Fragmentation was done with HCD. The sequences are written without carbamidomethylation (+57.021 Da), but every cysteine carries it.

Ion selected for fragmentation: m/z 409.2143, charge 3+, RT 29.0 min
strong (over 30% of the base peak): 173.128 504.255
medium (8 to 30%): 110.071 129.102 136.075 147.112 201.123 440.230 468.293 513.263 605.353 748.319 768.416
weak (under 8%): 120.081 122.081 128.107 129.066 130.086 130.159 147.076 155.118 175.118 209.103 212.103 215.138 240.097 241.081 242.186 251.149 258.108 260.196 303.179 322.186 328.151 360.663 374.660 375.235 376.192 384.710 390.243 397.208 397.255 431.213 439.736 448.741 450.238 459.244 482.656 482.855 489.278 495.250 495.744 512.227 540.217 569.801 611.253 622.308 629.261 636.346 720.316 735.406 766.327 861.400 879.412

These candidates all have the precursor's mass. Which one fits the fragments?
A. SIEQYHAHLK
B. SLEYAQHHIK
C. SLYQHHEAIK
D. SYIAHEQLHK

A fits best.

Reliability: confident
Fragment annotation: {"immonium H": 110.071, "y1-H2O": 129.102, "y1-NH3": 130.086, "immonium Y": 136.075, "y1": 147.112, "a2": 173.128, "b2": 201.123, "int. HA": 209.103, "int. EQ-H2O": 240.097, "y2-H2O": 242.186, "int. HL": 251.149, "int. EQ": 258.108, "y2": 260.196, "y5++": 303.179, "int. AHL": 322.186, "y6-NH3++": 376.192, "y6++": 384.710, "y3": 397.255, "y7-NH3++": 440.230, "y7++": 448.741, "int. HAHL": 459.244, "y4": 468.293, "y8-H2O++": 504.255, "y8++": 513.263, "y9++": 569.801, "y5": 605.353, "y6": 768.416}